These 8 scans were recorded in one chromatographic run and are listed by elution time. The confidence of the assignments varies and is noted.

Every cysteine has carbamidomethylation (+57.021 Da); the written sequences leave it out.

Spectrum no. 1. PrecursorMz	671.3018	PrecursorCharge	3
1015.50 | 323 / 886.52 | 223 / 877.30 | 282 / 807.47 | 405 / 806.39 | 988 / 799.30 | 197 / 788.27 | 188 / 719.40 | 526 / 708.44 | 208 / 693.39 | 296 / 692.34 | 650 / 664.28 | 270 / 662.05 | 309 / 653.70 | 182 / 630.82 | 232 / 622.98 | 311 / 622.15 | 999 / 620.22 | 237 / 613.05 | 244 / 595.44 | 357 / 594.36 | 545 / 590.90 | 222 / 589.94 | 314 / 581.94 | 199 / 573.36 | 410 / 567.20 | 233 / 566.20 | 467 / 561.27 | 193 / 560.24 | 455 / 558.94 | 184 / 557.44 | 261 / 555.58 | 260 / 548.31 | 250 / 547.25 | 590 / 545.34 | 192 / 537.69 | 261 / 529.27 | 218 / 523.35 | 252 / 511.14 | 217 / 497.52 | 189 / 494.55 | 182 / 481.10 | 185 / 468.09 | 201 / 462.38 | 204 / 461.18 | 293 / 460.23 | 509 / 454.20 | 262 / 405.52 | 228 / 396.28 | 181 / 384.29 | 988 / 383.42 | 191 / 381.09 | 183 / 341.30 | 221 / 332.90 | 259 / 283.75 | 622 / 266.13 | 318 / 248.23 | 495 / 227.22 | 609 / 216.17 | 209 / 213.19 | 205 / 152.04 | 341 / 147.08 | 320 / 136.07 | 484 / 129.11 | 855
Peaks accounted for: 384.29 = b4-H3PO4, 806.39 = y8 or b7, 129.11 = a1 or y1-H2O, 692.34 = b6, 547.25 = y5, 594.36 = b6-H3PO4, 719.40 = y7, 460.23 = y4, 248.23 = y2, 147.08 = y1, 693.39 = b6 iso1, 877.30 = y9, 454.20 = b8^2 or a4, 548.31 = y5 iso1, 405.52 = b8-H3PO4^2, 529.27 = y5-H2O, 511.14 = b9^2, 216.17 = a2, 708.44 = b7-H3PO4, 788.27 = b7-H2O or y8-H2O
Match: RSAS[Phospho]PINTNNASGDSPDTK
Estimated confidence: fairly high, 85%
Close rivals: RS[Phospho]ASPINTNNASGDSPDTK, very low, 15%
Order taken from the database: R1-I6, N7-N9, A11-S12, G13-D14, P16-D17

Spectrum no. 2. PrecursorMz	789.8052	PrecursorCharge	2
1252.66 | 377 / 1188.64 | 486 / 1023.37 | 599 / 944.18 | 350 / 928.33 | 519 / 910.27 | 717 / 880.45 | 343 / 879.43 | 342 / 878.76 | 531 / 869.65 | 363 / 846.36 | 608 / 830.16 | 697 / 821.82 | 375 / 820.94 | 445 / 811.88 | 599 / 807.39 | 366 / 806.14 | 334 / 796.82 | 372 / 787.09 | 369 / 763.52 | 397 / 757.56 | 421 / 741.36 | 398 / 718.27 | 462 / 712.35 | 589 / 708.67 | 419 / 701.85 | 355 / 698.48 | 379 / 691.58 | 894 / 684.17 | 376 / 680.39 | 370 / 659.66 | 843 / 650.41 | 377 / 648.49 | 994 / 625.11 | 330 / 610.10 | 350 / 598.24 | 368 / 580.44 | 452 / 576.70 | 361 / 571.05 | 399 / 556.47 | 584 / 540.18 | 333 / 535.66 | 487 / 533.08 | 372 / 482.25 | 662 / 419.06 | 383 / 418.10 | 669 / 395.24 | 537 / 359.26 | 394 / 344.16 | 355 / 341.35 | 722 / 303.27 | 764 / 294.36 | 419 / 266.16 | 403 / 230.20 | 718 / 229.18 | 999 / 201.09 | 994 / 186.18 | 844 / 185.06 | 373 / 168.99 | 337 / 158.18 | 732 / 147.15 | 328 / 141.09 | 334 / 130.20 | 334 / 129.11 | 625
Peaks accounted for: 229.18 = b2, 201.09 = a2, 482.25 = y4, 129.11 = y1-H2O, 1023.37 = y9-H3PO4, 712.35 = y6, 395.24 = y3, 294.36 = y2, 1252.66 = y11-H3PO4, 344.16 = b3, 147.15 = y1
Match: VEDNLS[Phospho]EDDSTM[Oxidation]K
Estimated confidence: high, 98%
Order taken from the database: V1-E2, N4-E7

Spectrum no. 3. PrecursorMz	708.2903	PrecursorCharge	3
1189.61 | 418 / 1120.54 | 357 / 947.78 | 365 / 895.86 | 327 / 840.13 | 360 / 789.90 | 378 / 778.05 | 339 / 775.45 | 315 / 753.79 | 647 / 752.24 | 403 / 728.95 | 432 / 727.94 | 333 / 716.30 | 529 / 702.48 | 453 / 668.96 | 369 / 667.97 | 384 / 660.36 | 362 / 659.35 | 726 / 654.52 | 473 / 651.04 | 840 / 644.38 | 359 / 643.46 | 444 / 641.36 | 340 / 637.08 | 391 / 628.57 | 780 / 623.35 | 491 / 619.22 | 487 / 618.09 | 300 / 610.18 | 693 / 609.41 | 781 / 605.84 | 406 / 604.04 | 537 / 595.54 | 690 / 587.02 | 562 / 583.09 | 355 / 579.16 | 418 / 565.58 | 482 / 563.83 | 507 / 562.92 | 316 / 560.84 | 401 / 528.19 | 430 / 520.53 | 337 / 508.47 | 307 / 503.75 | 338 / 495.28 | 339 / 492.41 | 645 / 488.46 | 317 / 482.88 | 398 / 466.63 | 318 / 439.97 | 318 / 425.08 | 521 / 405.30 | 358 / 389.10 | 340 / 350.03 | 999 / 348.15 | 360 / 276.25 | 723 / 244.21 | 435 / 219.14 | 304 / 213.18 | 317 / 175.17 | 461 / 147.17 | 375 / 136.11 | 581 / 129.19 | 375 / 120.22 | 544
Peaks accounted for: 350.03 = b3, 276.25 = y2, 492.41 = y4, 120.22 = imm. F, 716.30 = y6, 175.17 = y1, 702.48 = p-H2O^3, 752.24 = y13^2, 560.84 = y10^2, 405.30 = y3, 1120.54 = y10
Match: SDFVATSQS[Phospho]GSEMSHSETR
Estimated confidence: low, 60%
Close rivals: SDFVATS[Phospho]QSGSEMSHSETR, very low, 20%; SDFVAT[Phospho]SQSGSEMSHSETR, very low, 5%; SDFVATSQSGS[Phospho]EMSHSETR, very low, 5%

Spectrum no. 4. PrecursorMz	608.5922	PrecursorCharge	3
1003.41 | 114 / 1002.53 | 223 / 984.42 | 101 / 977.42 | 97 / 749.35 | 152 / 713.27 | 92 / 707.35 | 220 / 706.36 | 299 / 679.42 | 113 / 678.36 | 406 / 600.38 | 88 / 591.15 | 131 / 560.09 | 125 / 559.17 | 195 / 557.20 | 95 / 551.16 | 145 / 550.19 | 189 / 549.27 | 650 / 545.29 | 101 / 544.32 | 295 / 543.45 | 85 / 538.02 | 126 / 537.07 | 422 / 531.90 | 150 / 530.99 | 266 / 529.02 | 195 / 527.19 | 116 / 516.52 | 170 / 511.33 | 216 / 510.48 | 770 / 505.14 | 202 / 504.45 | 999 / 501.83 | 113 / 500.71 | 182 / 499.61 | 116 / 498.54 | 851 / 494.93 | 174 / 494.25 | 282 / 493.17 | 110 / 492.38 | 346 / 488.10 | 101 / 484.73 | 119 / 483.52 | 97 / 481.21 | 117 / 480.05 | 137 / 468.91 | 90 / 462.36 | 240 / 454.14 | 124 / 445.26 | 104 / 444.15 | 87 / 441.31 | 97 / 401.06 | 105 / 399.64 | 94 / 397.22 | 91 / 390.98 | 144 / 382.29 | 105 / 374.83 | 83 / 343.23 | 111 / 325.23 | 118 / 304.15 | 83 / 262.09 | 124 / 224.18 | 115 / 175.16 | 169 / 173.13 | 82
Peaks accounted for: 549.27 = y5, 678.36 = y6, 492.38 = b4, 706.36 = b6, 462.36 = y4, 550.19 = y5 iso1, 516.52 = y9^2, 175.16 = y1, 749.35 = y7, 262.09 = y2, 679.42 = y6 iso1, 445.26 = y4-NH3, 977.42 = b9-H3PO4, 397.22 = b7^2, 304.15 = b5^2
Match: RDGYDVSS[Phospho]DAESSISR
Estimated confidence: medium, 70%
Close rivals: RDGYDVS[Phospho]SDAESSISR, very low, 25%

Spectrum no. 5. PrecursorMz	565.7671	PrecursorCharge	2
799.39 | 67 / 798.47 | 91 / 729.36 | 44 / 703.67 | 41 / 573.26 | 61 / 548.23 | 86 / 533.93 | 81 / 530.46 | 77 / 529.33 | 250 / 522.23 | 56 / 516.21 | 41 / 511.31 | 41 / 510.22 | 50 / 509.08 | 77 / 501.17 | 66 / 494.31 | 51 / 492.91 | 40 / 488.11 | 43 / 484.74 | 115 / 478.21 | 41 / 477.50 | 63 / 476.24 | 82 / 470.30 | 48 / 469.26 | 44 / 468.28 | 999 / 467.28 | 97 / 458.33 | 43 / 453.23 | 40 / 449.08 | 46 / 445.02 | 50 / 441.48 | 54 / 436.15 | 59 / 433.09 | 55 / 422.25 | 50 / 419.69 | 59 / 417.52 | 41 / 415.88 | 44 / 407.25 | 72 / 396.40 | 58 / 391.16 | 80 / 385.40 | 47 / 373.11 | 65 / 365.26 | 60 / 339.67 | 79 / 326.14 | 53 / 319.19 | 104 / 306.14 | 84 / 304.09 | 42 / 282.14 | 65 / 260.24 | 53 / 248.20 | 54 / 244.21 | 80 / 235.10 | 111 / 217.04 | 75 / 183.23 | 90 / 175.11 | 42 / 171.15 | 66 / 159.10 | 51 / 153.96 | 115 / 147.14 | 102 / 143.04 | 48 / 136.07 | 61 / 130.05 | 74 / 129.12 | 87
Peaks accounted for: 529.33 = y5, 235.10 = b2, 319.19 = y3, 147.14 = y1, 798.47 = y8-H3PO4, 129.12 = y1-H2O, 391.16 = b4-H3PO4, 530.46 = y5 iso1, 217.04 = b2-H2O, 248.20 = y2, 729.36 = y7, 304.09 = b3-H3PO4
Match: SM[Oxidation]S[Phospho]SLPIATK
Estimated confidence: medium, 75%
Close rivals: SM[Oxidation]SS[Phospho]LPIATK, very low, 10%; S[Phospho]M[Oxidation]SSLPIATK, very low, 10%

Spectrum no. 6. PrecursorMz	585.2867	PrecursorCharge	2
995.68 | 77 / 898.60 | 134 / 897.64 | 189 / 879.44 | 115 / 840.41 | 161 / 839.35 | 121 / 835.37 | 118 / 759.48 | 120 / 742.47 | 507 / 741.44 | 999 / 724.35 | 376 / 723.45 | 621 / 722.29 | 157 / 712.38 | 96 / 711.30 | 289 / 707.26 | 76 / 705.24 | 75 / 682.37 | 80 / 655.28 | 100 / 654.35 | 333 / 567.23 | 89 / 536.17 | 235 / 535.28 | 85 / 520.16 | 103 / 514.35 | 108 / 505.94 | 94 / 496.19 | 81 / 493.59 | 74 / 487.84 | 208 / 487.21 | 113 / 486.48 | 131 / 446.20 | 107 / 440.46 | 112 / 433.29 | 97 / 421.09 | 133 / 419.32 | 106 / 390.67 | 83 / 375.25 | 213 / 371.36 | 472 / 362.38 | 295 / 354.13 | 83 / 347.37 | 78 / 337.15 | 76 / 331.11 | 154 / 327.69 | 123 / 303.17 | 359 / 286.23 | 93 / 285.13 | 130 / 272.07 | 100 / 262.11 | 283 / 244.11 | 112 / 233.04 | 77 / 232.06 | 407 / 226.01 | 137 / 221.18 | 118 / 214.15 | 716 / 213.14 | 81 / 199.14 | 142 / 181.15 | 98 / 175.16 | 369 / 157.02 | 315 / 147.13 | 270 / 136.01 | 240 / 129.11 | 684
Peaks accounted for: 741.44 = y7-H3PO4, 214.15 = b3-H2O, 742.47 = y7-H3PO4 iso1, 371.36 = y7-H3PO4^2, 232.06 = b3, 175.16 = y1, 303.17 = a4, 654.35 = y6-H3PO4, 157.02 = b2-H2O or y1-H2O, 262.11 = y2, 147.13 = a2, 536.17 = p-H3PO4^2, 375.25 = y3, 840.41 = y8-H3PO4, 331.11 = b4, 327.69 = y6-H3PO4^2, 839.35 = y7, 487.21 = b6-H3PO4, 244.11 = y2-H2O, 655.28 = y6-H3PO4 iso1, 682.37 = b7
Match: SSGVSS[Phospho]PLLSR
Estimated confidence: fairly high, 95%
Order taken from the database: S1-G3, S5-P7

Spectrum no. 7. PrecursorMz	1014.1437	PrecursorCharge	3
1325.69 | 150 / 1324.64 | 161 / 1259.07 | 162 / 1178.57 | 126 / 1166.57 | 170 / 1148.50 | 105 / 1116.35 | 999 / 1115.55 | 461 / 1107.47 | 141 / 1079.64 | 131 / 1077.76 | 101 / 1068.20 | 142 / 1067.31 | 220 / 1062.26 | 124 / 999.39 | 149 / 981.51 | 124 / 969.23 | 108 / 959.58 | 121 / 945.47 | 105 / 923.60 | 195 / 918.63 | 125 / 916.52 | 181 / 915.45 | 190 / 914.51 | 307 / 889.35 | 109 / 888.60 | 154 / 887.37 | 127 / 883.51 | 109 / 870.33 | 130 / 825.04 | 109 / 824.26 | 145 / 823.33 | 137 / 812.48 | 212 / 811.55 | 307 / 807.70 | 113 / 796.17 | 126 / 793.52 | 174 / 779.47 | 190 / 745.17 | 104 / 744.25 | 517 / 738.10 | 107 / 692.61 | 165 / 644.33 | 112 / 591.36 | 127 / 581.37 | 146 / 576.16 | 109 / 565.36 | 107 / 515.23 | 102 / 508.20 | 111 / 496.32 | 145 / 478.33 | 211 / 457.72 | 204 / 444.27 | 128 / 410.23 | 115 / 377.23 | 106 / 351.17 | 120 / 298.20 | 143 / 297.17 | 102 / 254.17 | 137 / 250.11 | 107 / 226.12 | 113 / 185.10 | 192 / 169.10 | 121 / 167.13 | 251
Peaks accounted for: 744.25 = y21^3, 1115.55 = y21^2, 811.55 = y15^2, 1067.31 = y20^2, 779.47 = y7, 916.52 = y8, 1166.57 = y10, 1324.64 = y12, 1325.69 = y12 iso1, 1079.64 = y9, 918.63 = y17^2, 508.20 = b5-H2O, 969.23 = y18^2
Match: SSS[Phospho]PSPSTPPVTTLPSLASSYHSNTQSSR
Estimated confidence: very low, 30%
Close rivals: SSSPS[Phospho]PSTPPVTTLPSLASSYHSNTQSSR, very low, 30%; SS[Phospho]SPSPSTPPVTTLPSLASSYHSNTQSSR, very low, 10%; S[Phospho]SSPSPSTPPVTTLPSLASSYHSNTQSSR, very low, 10%

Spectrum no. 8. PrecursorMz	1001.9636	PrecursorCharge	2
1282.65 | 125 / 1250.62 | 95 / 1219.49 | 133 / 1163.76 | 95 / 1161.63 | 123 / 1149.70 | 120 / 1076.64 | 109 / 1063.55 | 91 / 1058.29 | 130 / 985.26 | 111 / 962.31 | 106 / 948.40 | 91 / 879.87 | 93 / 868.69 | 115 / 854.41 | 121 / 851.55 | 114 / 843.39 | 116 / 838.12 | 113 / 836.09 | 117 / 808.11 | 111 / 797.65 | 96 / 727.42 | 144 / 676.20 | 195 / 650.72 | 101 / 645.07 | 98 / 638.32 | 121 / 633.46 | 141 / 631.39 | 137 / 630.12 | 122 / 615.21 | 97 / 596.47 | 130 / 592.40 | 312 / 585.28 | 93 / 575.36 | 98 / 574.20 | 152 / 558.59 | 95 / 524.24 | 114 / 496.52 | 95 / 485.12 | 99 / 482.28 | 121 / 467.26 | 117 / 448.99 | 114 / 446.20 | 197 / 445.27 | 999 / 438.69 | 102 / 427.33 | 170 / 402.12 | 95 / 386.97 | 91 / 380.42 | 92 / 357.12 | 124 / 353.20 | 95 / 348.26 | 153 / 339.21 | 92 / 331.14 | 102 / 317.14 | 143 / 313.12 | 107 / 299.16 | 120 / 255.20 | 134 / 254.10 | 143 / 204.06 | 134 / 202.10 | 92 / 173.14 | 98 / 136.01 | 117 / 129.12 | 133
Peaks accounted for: 445.27 = y5, 592.40 = y6, 446.20 = y5 iso1, 427.33 = y5-H2O, 348.26 = y4, 631.39 = b6-H3PO4, 204.06 = y2, 129.12 = y1-H2O, 1161.63 = y11, 353.20 = b3
Match: ANS[Phospho]FTQLAQNQQFPGSGK
Estimated confidence: fairly high, 90%
Close rivals: ANSFT[Phospho]QLAQNQQFPGSGK, very low, 10%
Order taken from the database: A1-S3, F4-L7, A8-Q12, G15-S16, G17-K18

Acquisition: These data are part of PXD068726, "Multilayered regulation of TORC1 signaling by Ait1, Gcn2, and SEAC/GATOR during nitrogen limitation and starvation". Organism(s): Saccharomyces cerevisiae. Proteins were proteolysed with trypsin. The mass spectrometer used for acquisition was Orbitrap Fusion Lumos. Low-resolution MS/MS; allow 0.5 m/z on fragment masses.